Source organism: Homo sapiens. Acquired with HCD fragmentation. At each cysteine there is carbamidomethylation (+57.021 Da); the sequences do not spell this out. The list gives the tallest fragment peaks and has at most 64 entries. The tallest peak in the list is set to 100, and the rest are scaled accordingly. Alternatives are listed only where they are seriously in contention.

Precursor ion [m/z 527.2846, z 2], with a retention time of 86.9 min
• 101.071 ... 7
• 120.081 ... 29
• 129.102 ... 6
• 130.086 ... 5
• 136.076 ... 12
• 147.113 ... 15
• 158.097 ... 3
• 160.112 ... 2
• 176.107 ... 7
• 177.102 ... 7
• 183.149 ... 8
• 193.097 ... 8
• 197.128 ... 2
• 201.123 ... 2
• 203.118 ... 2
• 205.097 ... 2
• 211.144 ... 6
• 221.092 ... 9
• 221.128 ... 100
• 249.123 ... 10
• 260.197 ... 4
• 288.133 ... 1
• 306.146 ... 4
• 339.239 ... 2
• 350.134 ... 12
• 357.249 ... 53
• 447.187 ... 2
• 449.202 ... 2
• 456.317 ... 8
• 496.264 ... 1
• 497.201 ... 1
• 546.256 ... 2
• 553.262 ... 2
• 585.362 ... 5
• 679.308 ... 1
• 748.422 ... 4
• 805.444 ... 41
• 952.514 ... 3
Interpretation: TFGYEVPIK
Reliability: near certain
Could also be: none
Modified residues: none
Formula: C51H76N10O14
Monoisotopic mass: 1052.5542 Da
Mass error: +0.4 ppm
Bond coverage: 8 of 8
Protein match: Malectin (MLEC, Q14165)
Position in protein: 108-116
Protein's organism: Homo sapiens
Assigned peaks: 120.08 immonium F | 129.10 y1-H2O | 130.09 y1-NH3 | 136.08 immonium Y | 147.11 y1 | 177.10 int. FG-CO | 183.15 int. PI-CO | 193.10 int. GY-CO | 197.13 int. VP | 205.10 int. FG | 211.14 int. PI | 221.09 int. GY | 221.13 a2 | 249.12 b2 | 260.20 y2 | 288.13 b3-H2O | 306.15 b3 | 339.24 y3-H2O | 350.13 int. GYE | 357.25 y3 | 449.20 int. GYEV | 456.32 y4 | 497.20 int. FGYE | 585.36 y5 | 679.31 b6-H2O | 748.42 y6 | 805.44 y7 | 952.51 y8